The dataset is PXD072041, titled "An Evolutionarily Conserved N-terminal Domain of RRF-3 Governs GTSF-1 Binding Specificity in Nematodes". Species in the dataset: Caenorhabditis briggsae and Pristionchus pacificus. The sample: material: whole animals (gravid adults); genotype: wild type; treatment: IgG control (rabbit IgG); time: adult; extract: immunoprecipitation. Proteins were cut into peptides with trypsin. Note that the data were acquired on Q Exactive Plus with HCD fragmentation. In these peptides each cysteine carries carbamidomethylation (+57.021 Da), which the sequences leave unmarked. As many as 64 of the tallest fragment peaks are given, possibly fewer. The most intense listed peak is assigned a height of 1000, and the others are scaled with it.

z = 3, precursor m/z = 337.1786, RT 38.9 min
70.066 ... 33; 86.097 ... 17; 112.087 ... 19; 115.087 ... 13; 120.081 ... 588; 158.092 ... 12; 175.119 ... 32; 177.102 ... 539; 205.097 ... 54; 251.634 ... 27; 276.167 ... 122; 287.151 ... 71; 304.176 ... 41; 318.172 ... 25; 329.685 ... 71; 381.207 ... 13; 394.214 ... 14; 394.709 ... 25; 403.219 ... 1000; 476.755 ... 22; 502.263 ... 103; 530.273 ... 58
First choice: GFFRPETR
Est. probability: 99%
Not ruled out: n/a
Calculated mass: 1008.5141 Da; Precursor mass error: -0.1 ppm; Share of listed intensity explained: 96%; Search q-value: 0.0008; From protein: Uncharacterized protein (WBGene00104946, A0A8R1YFW3); Position in protein: 409-416; Stretches of unproven order: P5-E6
Marked peaks: immonium P (70.07) | immonium R-NH3 (112.09) | immonium F (120.08) | y1-NH3 (158.09) | y1 (175.12) | a2 (177.10) | b2 (205.10) | y4^2 (251.63) | y2 (276.17) | FR internal (304.18) | y7^3 (318.17) | y5^2 (329.69) | y6-H2O^2 (394.21) | y6-NH3^2 (394.71) | y6^2 (403.22) | y7^2 (476.76) | y4 (502.26) | FRPE internal (530.27)